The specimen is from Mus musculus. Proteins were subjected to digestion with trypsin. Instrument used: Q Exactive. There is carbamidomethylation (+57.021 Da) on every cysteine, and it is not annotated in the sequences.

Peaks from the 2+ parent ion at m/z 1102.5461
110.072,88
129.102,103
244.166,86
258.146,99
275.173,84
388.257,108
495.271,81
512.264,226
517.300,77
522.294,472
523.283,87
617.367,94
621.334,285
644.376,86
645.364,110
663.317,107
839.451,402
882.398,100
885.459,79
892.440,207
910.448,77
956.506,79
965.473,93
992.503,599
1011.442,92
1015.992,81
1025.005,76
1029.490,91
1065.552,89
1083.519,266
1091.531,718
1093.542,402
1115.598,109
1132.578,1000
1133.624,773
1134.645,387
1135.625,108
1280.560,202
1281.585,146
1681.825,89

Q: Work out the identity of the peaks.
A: 275.17 [y2 +QK], 388.26 [y3 +L], 517.30 [y4 +E], 645.36 [y5 +Q], 1065.55 [y9], 1681.83 [y14], 882.40 [b8], 1011.44 [b9 +E], 965.47 [b17++], 1029.49 [b18++ +Q], 258.15 [y2-NH3], 1015.99 [y17-NH3++], 1280.56 [b12-NH3], 129.10 [a2], 1093.54 [prec-H2O++], 110.07 [imm. H]

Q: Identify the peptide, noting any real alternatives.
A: GVQTHTEEEKTGYVQELQK [0.99]

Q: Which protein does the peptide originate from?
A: Follistatin-related protein 1 (Fstl1, Q62356), residues 272 to 290.

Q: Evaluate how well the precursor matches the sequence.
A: Using the theoretical m/z of 1102.5451, one obtains an error of +0.9 ppm.

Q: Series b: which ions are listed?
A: b8, b9, b17 and b18.